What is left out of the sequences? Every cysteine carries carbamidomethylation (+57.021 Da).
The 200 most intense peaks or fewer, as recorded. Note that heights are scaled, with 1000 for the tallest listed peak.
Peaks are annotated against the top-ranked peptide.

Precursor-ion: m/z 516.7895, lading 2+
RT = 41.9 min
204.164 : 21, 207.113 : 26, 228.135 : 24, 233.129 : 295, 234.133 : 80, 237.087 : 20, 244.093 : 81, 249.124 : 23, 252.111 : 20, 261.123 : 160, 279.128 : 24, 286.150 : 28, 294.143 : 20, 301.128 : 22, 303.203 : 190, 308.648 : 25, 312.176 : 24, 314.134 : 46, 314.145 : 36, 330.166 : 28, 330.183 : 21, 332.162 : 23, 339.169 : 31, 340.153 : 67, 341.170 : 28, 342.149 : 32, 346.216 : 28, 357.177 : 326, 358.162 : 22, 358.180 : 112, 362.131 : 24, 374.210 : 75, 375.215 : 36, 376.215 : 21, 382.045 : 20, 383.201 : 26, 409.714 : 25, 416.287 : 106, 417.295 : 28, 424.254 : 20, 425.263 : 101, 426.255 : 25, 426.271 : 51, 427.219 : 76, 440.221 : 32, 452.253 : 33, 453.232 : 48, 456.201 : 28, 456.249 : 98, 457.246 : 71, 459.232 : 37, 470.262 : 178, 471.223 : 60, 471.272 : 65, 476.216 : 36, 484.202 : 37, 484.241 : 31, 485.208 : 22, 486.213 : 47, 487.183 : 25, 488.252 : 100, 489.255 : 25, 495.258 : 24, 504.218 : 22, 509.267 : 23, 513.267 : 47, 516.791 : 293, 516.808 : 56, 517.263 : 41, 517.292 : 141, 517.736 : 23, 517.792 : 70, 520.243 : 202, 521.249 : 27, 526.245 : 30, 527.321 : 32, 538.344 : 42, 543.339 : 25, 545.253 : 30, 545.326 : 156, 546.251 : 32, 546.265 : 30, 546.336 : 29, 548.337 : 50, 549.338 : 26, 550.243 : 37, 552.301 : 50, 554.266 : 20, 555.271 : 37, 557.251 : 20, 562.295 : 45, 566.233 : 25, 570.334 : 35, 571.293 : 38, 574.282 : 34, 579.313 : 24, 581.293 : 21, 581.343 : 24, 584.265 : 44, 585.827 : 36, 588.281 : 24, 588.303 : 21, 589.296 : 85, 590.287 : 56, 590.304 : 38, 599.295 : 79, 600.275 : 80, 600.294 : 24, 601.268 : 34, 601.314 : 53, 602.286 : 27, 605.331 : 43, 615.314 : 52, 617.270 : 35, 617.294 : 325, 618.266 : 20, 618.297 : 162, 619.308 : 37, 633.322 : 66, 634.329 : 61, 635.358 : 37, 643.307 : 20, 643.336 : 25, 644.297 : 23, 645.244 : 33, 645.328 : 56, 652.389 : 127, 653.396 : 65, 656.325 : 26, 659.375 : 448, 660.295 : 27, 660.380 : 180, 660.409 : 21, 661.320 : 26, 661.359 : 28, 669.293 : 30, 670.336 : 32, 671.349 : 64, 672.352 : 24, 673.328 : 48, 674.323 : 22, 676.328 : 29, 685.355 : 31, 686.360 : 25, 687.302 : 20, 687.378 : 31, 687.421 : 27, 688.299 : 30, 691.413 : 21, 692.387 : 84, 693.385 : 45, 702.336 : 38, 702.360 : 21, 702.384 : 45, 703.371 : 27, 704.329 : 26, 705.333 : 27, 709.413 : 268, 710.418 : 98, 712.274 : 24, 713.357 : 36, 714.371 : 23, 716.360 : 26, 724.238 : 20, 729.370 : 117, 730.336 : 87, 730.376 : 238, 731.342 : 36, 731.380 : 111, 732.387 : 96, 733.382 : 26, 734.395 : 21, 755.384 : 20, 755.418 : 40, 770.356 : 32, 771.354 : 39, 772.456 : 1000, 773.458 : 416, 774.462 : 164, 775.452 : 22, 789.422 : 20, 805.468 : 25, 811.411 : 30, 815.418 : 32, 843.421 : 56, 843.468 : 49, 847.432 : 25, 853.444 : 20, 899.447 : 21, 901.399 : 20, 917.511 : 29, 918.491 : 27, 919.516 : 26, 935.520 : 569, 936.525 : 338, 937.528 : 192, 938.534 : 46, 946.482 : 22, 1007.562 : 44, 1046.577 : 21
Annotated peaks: 303.203 y3 | 416.287 y4 | 545.326 y5 | 659.375 y6 | 330.183 y6^2 | 772.456 y7 | 935.520 y8 | 261.123 b2 | 374.210 b3 | 488.252 b4 | 617.294 b5 | 730.376 b6 | 527.321 y5-H2O | 755.418 y7-NH3 | 917.511 y8-H2O | 918.491 y8-NH3 | 471.223 b4-NH3 | 600.275 b5-NH3 | 713.357 b6-NH3 | 233.129 a2 | 346.216 a3 | 589.296 a5 | 702.384 a6 | 516.791 p^2 | 228.135 internal-IN | 244.093 internal-NE | 339.169 internal-INE-H2O | 357.177 internal-INE | 470.262 internal-INEL | 520.243 internal-YINE | 234.133 a2+i | 358.180 internal-INE+i | 375.215 b3+i | 489.255 b4+i | 517.292 p^2+i | 517.792 p^2+2i | 521.249 internal-YINE+i | 590.304 a5+i | 618.297 b5+i | 660.380 y6+i | 731.380 b6+i | 732.387 b6+2i | 773.458 y7+i | 774.462 y7+2i | 936.525 y8+i | 937.528 y8+2i | 938.534 y8+3i
Leading candidate: PYINELVGK (0.99)
Elemental formula: C48H77N11O14; Monoisotopic mass: 1031.5651 Da; Matched intensity: 57%; Bonds covered: 6 of 8; Observed mass: 1031.564 Da; Residues whose order the peaks leave open: V7-K9

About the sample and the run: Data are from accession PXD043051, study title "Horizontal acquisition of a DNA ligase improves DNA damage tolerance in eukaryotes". Sample source (organism): Adineta vaga. Cleaved with trypsin. MS/MS acquired on timsTOF Pro.